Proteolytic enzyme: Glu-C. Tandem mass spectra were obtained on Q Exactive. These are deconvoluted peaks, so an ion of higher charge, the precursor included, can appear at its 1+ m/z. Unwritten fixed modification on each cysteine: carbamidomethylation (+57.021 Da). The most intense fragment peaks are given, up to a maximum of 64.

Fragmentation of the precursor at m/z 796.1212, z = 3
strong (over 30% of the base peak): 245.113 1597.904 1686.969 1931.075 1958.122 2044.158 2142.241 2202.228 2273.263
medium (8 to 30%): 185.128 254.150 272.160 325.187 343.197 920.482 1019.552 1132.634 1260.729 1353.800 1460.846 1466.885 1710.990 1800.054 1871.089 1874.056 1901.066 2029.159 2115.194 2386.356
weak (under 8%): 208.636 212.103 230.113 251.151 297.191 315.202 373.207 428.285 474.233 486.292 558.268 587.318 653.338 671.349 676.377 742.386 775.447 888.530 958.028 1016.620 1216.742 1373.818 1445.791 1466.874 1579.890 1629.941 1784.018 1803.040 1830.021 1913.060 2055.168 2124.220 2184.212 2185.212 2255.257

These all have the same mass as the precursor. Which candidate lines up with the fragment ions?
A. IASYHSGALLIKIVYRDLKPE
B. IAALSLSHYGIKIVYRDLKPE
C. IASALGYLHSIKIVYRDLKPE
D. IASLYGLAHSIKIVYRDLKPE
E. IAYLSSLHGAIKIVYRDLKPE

The answer is IASALGYLHSIKIVYRDLKPE, option C. Series b and y, matched ions: 17 for A, 16 for B, 24 for C, 19 for D and 15 for E.

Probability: 99%
Ions assigned: y19 2202.228, y16 1931.075, y2 245.113, y20 2273.263, y17 2044.158, y13 1597.904, b19 2142.241, y18 2115.194, b2 185.128, y12 1460.846, y10 1260.729, y14 1710.990, b3 272.160, y15 1874.056, y9 1132.634, b4 343.197, y8 1019.552, b4-H2O 325.187, b3-H2O 254.150, precursor 2386.356, y7 920.482, b17 1901.066, y19-NH3 2185.212, b15 1629.941, y11 1373.818, internal ASA-H2O 212.103, a4 315.202, y20-H2O 2255.257, y13-H2O 1579.890, y3 373.207, y4 486.292, internal ASA 230.113, y19-H2O 2184.212, y16-H2O 1913.060, b19-H2O 2124.220, internal LH 251.151, b14 1466.874